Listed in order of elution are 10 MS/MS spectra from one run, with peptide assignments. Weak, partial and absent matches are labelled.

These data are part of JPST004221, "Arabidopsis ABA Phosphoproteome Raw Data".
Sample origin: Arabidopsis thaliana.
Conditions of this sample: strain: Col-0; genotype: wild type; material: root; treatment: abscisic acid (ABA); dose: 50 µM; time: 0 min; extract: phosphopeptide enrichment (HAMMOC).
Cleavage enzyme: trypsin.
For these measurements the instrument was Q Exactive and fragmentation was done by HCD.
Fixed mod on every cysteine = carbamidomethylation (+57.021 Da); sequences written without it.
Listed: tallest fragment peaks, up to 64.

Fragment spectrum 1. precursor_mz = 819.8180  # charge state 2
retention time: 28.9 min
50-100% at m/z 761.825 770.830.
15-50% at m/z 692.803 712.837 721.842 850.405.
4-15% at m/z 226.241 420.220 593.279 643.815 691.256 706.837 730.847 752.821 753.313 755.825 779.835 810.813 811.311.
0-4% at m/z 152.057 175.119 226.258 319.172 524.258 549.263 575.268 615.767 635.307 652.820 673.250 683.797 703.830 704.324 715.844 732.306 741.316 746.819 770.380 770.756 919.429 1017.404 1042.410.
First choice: SS[Phospho]PGGRS[Phospho]PGFETGSR (highly likely, 90%); S[Phospho]SPGGRS[Phospho]PGFETGSR (less likely, 10%)
Mods: phosphorylation on S2 and phosphorylation on S7 | Matched intensity: 47% | Bond coverage: 8 of 14 | Order not shown by the fragments: S1-S2, P3-G4, G5-R6, P8-F10, G13-S14
What each peak is under the best match: p-H3PO4++ at 770.83, y13++ at 692.80, y8+ at 850.41, y13-H3PO4++ at 643.82, p-NH3++ at 811.31, y4+ at 420.22, p-H2O++ at 810.81, b7-H3PO4+ at 691.26, y13-H2O++ at 683.80, y1+ at 175.12, y5+ at 549.26, y11++ at 615.77, y9+ at 1017.40, b6-H3PO4+ at 524.26, y3+ at 319.17, y9-H3PO4+ at 919.43

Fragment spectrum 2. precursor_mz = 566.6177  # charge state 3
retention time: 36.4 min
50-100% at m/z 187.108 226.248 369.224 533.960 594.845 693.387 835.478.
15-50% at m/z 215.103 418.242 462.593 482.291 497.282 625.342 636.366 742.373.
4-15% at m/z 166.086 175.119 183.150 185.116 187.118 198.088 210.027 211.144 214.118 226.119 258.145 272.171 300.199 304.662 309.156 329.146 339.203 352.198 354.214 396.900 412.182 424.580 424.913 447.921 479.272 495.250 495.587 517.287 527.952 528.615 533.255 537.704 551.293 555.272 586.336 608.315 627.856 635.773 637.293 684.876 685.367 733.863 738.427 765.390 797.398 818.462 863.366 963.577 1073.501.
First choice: DVNT[Phospho]PQKPLQQPPR (almost certain, 99%)
Mods: phosphorylation on T4 | Matched intensity: 71% | Bond coverage: 11 of 13 | Order not shown by the fragments: D1-V2, P5-Q6
What each peak is: a2+ at 187.11, y12-H3PO4++ at 693.39, y10++ at 594.85, y7+ at 835.48, p-H3PO4+++ at 533.96, y3+ at 369.22, y12++ at 742.37, b2+ at 215.10, y11-H3PO4++ at 636.37, y4+ at 497.28, y5+ at 625.34, y7++ at 418.24, y8++ at 482.29, b4-H3PO4+ at 412.18, y8+ at 963.58, y1+ at 175.12, internal PQK at 354.21, b7+ at 863.37, internal PQ at 226.12, y12+++ M+1 at 495.59, b3+ at 329.15, b7-H3PO4+ at 765.39, y3++ at 185.12, y12-NH3++ at 733.86, b6-H3PO4+ at 637.29, y6+ at 738.43, internal VN at 214.12, b9+ at 1073.50, y12+++ at 495.25, y10-NH3++ at 586.34, y4-H2O+ at 479.27, internal PL at 211.14, y2+ at 272.17, y5-NH3++ at 304.66, internal PLQ at 339.20, internal PL-CO at 183.15, y5-NH3+ at 608.32, y3-NH3+ at 352.20

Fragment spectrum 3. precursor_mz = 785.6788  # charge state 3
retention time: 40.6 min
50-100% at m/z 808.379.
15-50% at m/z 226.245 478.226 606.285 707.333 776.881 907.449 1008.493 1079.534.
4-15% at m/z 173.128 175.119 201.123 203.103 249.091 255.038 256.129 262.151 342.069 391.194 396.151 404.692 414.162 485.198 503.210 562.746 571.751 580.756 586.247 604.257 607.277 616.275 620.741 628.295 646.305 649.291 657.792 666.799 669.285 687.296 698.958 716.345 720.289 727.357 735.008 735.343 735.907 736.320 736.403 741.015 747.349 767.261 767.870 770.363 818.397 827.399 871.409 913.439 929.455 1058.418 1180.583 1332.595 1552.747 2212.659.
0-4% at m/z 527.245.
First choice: SS[Phospho]SSTATTPSSTTATVTTQSESR (about even, 45%); S[Phospho]SSSTATTPSSTTATVTTQSESR (less likely, 35%); SSS[Phospho]STATTPSSTTATVTTQSESR (less likely, 10%); SSSS[Phospho]TATTPSSTTATVTTQSESR (less likely, 5%)
What each peak is under the best match: y7+ at 808.38, y9+ at 1008.49, y6+ at 707.33, y15++ at 776.88, y8+ at 907.45, y5+ at 606.29, y4+ at 478.23, y10+ at 1079.53, y2+ at 262.15, y11+ at 1180.58, internal TV-CO at 173.13, y15-H2O++ at 767.87, b6-H3PO4+ at 503.21, b3+ at 342.07, y15+ at 1552.75, y1+ at 175.12, b2+ at 255.04, y16++ at 827.40, internal TV at 201.12, y16-H2O++ at 818.40, internal TT at 203.10, y7++ at 404.69, y18++ at 913.44, y3+ at 391.19, b7-H3PO4+ at 604.26

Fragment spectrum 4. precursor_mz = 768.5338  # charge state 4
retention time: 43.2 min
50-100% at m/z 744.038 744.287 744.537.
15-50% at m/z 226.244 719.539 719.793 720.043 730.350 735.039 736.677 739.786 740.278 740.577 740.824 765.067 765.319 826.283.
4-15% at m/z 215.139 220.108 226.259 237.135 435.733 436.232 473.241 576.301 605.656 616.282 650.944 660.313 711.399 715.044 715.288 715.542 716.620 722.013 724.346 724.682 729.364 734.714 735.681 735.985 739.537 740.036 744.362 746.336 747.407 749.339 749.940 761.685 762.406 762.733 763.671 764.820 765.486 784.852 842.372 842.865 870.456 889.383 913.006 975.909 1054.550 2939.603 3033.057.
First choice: VHDDDEDVS[Phospho]S[Phospho]EDENETHNSNAVYYK (about even, 55%); something else (about even, 45%)
What each peak is: p-H3PO4++++ M+1 at 744.29, p-H3PO4++++ M+2 at 744.54, p-H3PO4++++ at 744.04, b7+ at 826.28, b2+ at 237.14, y13++ at 784.85, y14++ at 842.37, y3+ at 473.24

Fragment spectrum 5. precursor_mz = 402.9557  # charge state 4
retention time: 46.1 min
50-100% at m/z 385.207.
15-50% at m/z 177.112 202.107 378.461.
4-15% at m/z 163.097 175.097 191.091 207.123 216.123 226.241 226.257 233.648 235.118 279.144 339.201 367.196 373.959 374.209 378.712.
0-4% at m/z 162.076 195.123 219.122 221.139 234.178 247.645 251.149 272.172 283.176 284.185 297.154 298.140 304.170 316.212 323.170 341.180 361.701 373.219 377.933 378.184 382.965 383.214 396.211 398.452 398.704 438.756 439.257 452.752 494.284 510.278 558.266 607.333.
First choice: RLSHLDS[Phospho]IPHTPR (highly likely, 90%)
Mods: phosphorylation on S7 | Matched intensity: 17% | Bond coverage: 6 of 12 | Order not shown by the fragments: R1-H4, L5-D6, S7-I8, P12-R13
What each peak is: p-H3PO4++++ at 378.46, p-H3PO4++++ M+1 at 378.71, b7-H3PO4++ at 396.21, p-H2O++++ at 398.45, b4++ at 247.65, y3+ at 373.22, b8-H3PO4++ at 452.75, y5+ at 607.33, p-H2O++++ M+1 at 398.70, b4+ at 494.28, y4+ at 510.28, y5++ at 304.17, y2+ at 272.17, b6++ at 361.70, y9++ at 558.27

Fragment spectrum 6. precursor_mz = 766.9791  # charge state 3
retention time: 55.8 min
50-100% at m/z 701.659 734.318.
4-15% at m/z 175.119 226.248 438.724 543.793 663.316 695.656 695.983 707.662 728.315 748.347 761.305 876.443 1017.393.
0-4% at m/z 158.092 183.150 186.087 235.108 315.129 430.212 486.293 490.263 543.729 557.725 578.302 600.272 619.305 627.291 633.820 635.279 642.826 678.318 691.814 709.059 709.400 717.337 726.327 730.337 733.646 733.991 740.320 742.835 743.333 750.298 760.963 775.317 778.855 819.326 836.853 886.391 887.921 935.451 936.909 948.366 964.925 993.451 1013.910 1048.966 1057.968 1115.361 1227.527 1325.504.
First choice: DFSREDS[Phospho]ES[Phospho]PIKEESLDR (almost certain, 99%)
Mods: phosphorylation on S7 and phosphorylation on S9 | Matched intensity: 54% | Bond coverage: 10 of 17 | Order not shown by the fragments: D1-E5, P10-I11, S15-D17
What each peak is: p-H3PO4+++ at 734.32, y6+ at 748.35, y9++ at 543.79, y1+ at 175.12, y7++ at 438.72, y7+ at 876.44, p-NH3+++ at 761.31, y5+ at 619.31, b9-H3PO4+ at 1115.36, b7-H3PO4+ at 819.33, y1-NH3+ at 158.09, b6+ at 750.30, y4+ at 490.26, a2+ at 235.11, y10-H3PO4++ at 578.30, b8-H3PO4+ at 948.37, y10++ at 627.29, b11-H3PO4+ at 1325.50, y6-H2O+ at 730.34, y11-H3PO4++ at 642.83, b17-H3PO4++ at 1013.91, y12-H3PO4++ at 726.33, y11++ at 691.81, y12++ at 775.32, y7-NH3++ at 430.21, b5+ at 635.28

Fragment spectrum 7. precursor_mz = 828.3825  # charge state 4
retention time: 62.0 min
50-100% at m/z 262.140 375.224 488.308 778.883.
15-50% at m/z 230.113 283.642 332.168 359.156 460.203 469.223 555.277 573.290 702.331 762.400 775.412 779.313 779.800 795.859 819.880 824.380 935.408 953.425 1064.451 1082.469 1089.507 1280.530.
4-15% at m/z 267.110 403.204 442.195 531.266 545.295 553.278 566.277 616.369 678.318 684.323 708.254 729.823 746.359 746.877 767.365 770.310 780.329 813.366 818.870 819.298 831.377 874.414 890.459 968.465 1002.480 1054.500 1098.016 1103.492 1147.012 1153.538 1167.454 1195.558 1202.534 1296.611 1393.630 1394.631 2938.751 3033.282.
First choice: HISMPPVQQSSS[Phospho]QQQDHLLSQQSQQNNR (about even, 50%); HISMPPVQQSS[Phospho]SQQQDHLLSQQSQQNNR (less likely, 35%); HISMPPVQQSSSQQQDHLLS[Phospho]QQSQQNNR (less likely, 5%)
What each peak is under the best match: b4+ at 469.22, b7+ at 762.40, b5++ at 283.64, b6++ at 332.17, y9+ at 1089.51, y19++ at 1147.01, b8+ at 890.46, y6+ at 746.36, y20-NH3++ at 1202.53, y4+ at 531.27, y7+ at 874.41, y18-H3PO4++ at 1054.50, y3+ at 403.20, b10++ at 553.28, y8+ at 1002.48, y18++ at 1103.49, b5+ at 566.28, y19-H3PO4++ at 1098.02

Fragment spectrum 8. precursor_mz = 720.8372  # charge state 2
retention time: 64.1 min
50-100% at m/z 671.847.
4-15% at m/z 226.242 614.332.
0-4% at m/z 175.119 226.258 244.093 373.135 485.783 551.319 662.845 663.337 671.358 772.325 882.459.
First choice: DQEWGITRLS[Phospho]R (more likely than not, 65%); DQEWGIT[Phospho]RLSR (less likely, 35%)
What each peak is under the best match: p-H3PO4++ at 671.85, y10-H3PO4++ at 614.33, y8-H3PO4++ at 485.78, b2+ at 244.09, b3+ at 373.14, y1+ at 175.12, y7+ at 882.46

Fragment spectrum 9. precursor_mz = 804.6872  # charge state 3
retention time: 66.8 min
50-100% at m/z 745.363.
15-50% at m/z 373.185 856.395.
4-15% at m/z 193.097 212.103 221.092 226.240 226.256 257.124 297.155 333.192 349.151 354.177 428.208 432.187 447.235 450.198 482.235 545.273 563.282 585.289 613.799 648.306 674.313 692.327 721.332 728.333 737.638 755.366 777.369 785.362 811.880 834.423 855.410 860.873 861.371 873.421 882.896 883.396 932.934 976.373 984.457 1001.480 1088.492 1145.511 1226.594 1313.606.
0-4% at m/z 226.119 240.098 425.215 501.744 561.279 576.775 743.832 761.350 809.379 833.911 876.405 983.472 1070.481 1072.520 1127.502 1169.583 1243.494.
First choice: GYQTLES[Phospho]PTEGPAQQPSNNWK (almost certain, 99%)
Mods: phosphorylation on S7 | Matched intensity: 78% | Bond coverage: 16 of 20 | Protein's organism: Arabidopsis thaliana | Order not shown by the fragments: G1-Y2, P8-E10, W20-K21
What each peak is: y6+ at 745.36, y6++ at 373.19, y7-NH3+ at 856.40, a2+ at 193.10, y11++ at 613.80, y7+ at 873.42, b5-H2O+ at 545.27, b3+ at 349.15, b4+ at 450.20, y8+ at 1001.48, y10++ at 585.29, y15-H3PO4++ at 811.88, b6+ at 692.33, y11+ at 1226.59, y8-NH3+ at 984.46, b2+ at 221.09, b10-H3PO4+ at 1088.49, b6-H2O+ at 674.31, b4-H2O+ at 432.19, y14++ at 777.37, y5+ at 648.31, internal QQP at 354.18, b5+ at 563.28, b11-H3PO4+ at 1145.51, y2+ at 333.19, y6-NH3+ at 728.33, internal QQ at 257.12, y3+ at 447.24, y7-H2O++ at 428.21, y15++ M+1 at 861.37, internal PAQ at 297.16, y7-H2O+ at 855.41, b13-H3PO4+ at 1313.61, y15++ at 860.87, internal QP at 226.12, b7-H3PO4+ at 761.35, y10-NH3++ at 576.78, y8-H2O+ at 983.47, y9+ at 1072.52, y4+ at 561.28, y16-H3PO4++ at 876.41, internal PAQQ at 425.22, b11+ at 1243.49

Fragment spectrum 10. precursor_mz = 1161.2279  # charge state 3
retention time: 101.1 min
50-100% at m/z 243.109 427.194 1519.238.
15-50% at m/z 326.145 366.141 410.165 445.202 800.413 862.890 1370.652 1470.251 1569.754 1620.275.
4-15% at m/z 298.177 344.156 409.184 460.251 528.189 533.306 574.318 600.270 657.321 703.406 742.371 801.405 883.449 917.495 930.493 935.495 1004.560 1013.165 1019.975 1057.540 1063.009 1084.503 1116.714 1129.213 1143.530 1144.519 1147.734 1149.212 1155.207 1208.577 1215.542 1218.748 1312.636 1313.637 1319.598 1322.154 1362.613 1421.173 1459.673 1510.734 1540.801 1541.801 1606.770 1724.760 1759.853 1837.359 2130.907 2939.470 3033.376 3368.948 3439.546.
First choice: NQTTPVTPVEAAFSTETTPVTAEKT[Phospho]PEPTQTK (highly likely, 90%)
Mods: phosphorylation on T25 | Matched intensity: 54% | Bond coverage: 9 of 31 | Order not shown by the fragments: N1-Q2, P5-V6, P8-S14, T15-T18, P19-T25, P26-E27, P28-K32
What each peak is: y28++ at 1519.24, b4-H2O+ at 427.19, b2+ at 243.11, y25++ at 1370.65, y7+ at 800.41, y30++ at 1620.28, y28-H3PO4++ at 1470.25, b4+ at 445.20, b3-H2O+ at 326.15, y29++ at 1569.75, p-H2O+++ at 1155.21, y14+ at 1606.77, b3+ at 344.16, y28-NH3++ at 1510.73, y28-H3PO4+ at 2939.47, y8-H3PO4+ at 883.45, internal TPV at 298.18, y26++ at 1421.17, y5+ at 574.32, y18++ at 1019.98, b7+ at 742.37